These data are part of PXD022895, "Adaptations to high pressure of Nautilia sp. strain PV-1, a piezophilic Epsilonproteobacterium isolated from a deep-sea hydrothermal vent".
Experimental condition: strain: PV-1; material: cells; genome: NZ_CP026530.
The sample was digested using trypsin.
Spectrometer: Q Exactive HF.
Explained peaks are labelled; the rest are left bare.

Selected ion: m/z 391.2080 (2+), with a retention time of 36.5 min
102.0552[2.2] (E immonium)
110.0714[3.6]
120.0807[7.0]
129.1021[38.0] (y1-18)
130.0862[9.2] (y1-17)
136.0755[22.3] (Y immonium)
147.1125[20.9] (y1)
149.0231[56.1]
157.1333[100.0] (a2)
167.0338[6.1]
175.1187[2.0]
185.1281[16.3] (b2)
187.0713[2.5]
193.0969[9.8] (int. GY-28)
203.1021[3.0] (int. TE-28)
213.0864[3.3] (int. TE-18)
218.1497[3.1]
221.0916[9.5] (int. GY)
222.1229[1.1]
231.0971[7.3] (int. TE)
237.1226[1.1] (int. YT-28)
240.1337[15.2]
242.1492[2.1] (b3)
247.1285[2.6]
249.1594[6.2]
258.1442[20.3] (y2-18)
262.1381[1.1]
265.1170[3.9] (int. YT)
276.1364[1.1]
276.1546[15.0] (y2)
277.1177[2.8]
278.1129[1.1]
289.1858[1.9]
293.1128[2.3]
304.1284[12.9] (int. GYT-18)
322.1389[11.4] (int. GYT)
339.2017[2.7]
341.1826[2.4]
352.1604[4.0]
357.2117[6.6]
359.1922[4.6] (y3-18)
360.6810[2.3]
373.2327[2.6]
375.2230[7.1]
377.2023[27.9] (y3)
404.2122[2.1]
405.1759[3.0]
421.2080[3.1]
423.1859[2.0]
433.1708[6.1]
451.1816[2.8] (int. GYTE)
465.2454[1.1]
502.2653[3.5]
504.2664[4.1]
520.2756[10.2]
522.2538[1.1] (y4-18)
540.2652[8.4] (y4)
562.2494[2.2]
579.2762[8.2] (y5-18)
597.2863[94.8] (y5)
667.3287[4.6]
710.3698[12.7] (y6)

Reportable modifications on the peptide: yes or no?
No, none to report.

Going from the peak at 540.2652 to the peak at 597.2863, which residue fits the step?
They sit 57.0211 apart, and that matches glycine (G) (residue mass 57.0215).

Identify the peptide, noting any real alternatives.
ALGYTEK
Assignment confidence: 99%

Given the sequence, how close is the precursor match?
Calculated m/z: 391.2082; error: -0.4 ppm.

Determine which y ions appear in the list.
y1, y2, y3, y4, y5 and y6.

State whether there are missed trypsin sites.
It has none.